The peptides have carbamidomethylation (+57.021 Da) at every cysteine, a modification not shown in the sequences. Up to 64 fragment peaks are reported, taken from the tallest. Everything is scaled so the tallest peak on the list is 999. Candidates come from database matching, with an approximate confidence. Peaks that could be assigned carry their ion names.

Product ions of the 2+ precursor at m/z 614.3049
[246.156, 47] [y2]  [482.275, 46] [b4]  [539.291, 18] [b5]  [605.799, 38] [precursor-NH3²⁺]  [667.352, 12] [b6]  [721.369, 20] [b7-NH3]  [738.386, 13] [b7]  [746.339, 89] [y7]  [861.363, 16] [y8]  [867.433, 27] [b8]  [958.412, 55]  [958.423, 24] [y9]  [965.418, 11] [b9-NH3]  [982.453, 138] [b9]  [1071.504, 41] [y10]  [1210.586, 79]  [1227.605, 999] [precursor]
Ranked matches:
1. RIPDGQAEDAR 99%
PTMs: none; Molecular formula: C49H82N18O19; Error: -4.2 ppm; Matched intensity: 92%; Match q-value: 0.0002; Protein: Lactaldehyde dehydrogenase (aldA, P25553); Species: Escherichia coli; Precursor neutral mass: 1226.595 Da; Termini: one end was not made by the enzyme; Order not fixed by the main ion series: A10-R11

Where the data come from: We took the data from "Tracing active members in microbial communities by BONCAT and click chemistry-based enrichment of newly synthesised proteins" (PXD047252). The study's record names Saccharomyces cerevisiae and Escherichia coli str. K-12 substr. W3110. Conditions of this sample: extract: newly synthesised protein eluate (amino acid-blocked streptavidin beads). The proteins had been digested by trypsin. For these measurements the instrument was Bruker Daltonics timsTOF series.